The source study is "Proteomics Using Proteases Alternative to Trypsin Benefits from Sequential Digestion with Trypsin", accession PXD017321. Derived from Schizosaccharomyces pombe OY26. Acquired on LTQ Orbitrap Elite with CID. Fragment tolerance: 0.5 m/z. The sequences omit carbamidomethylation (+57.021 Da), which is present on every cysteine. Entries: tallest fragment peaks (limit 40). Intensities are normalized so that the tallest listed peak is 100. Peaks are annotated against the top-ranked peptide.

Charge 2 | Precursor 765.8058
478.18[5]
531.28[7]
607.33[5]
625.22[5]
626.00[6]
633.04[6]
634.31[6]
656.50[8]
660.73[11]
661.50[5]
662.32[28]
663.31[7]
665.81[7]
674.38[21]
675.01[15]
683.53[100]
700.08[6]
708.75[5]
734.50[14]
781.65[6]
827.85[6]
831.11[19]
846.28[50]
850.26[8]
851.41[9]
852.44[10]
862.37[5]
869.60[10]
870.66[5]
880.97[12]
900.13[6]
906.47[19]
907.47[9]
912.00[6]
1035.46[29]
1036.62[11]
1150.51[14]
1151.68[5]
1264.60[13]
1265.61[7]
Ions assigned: y4-H2O = 478.18, b4 = 531.28, y5-H2O = 607.33, y5 = 625.22, a5 = 634.31, b5 = 662.32, b5 isotope = 663.31, b11^2 = 683.53, y7-H2O = 851.41, y7-NH3 = 852.44, y7 = 869.60, y7 isotope = 870.66, b7 = 906.47, b7 isotope = 907.47, b8 = 1035.46, b8 isotope = 1036.62, b9 = 1150.51, b9 isotope = 1151.68, b10 = 1264.60, b10 isotope = 1265.61
Interpretation: DFMHMPFEDNTF
Certainty: 99%
Close rivals: none
Mods: none
Calculated monoisotopic mass: 1529.5955 Da
Precursor mass error: +1.0 ppm
Bond coverage: 7 of 11
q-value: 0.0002
Source protein: Sterol 24-C-methyltransferase erg6 (erg6, O14321)